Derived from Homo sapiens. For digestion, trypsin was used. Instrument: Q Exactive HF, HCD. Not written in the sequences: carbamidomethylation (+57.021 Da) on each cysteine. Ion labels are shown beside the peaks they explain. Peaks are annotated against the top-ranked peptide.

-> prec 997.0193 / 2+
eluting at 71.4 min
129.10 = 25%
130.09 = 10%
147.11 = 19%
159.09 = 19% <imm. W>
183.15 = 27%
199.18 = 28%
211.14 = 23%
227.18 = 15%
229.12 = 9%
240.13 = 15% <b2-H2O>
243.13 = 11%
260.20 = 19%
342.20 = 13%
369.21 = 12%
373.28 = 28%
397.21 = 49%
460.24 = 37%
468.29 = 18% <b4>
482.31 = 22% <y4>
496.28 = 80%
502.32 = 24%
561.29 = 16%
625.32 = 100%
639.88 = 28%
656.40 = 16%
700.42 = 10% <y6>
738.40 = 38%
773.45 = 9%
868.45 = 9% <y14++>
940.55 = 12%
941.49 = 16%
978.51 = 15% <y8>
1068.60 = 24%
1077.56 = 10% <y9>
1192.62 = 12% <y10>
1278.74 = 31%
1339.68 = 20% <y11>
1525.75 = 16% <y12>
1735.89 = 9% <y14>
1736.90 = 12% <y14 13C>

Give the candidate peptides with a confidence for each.
EKPLWFDVYDAFPPLR
P(correct): 99%
Close rivals: n/a